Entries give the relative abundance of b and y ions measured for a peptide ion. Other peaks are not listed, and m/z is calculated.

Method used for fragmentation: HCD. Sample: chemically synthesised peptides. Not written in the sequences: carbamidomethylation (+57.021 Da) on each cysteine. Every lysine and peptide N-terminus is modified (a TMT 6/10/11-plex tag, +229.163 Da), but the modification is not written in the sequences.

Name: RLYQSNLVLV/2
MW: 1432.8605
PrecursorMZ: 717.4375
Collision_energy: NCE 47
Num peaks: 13
118.09 3 y1
231.17 17 y2
386.27 17 b1
439.26 36 b5(2+)
496.28 100 b6(2+)
499.36 5 b2
552.82 5 b7(2+)
644.40 1 y6
662.42 10 b3
790.48 6 b4
877.51 8 b5
991.55 40 b6
1104.64 4 b7

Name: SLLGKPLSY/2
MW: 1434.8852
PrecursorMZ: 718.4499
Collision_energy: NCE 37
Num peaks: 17
182.08 2 y1
269.11 5 y2
317.20 47 b1
382.20 1 y3
430.29 56 b2
479.25 21 y4
479.33 100 b5(2+)
527.85 9 b6(2+)
543.37 49 b3
584.40 52 b7(2+)
600.39 28 b4
627.91 36 b8(2+)
836.51 15 y5
893.53 49 y6
957.65 15 b5
1006.61 28 y7
1119.70 18 y8

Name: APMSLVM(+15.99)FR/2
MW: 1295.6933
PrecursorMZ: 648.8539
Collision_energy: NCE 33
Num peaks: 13
175.12 21 y1
301.21 100 b1
322.19 7 y2
398.26 2 b2
498.75 3 y8(2+)
529.30 4 b3
568.29 1 y4
616.33 15 b4
729.42 19 b5
768.41 2 y6
828.49 14 b6
975.52 3 b7
996.50 16 y8

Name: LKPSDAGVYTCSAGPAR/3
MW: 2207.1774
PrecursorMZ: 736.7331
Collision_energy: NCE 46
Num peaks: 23
175.12 45 y1
343.21 13 y3
343.25 37 b1
350.76 14 b2(2+)
400.23 18 y4
442.80 4 b4(2+)
471.27 14 y5
500.32 100 b5(2+)
535.83 18 b6(2+)
558.30 18 y6
564.34 63 b7(2+)
613.88 27 b8(2+)
695.41 8 b9(2+)
700.51 12 b2
718.33 14 y7
819.38 15 y8
982.44 14 y9
999.62 11 b5
1070.66 4 b6
1127.68 8 b7
1138.53 6 y11
1209.57 17 y12
1508.68 4 y15

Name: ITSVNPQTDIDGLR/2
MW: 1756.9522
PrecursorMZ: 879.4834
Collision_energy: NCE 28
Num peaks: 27
175.12 11 y1
288.20 2 y2
343.25 34 b1
345.22 100 y3
444.30 13 b2
460.25 2 y4
507.76 1 y9(2+)
531.33 12 b3
573.34 39 y5
630.40 23 b4
688.36 3 y6
744.45 39 b5
789.41 3 y7
841.50 1 b6
917.47 2 y8
969.56 5 b7
1014.52 29 y9
1070.60 3 b8
1128.56 20 y10
1185.63 25 b9
1227.63 7 y11
1298.72 4 b10
1314.66 12 y12
1413.74 40 b11
1415.71 30 y13
1470.76 1 b12
1583.85 4 b13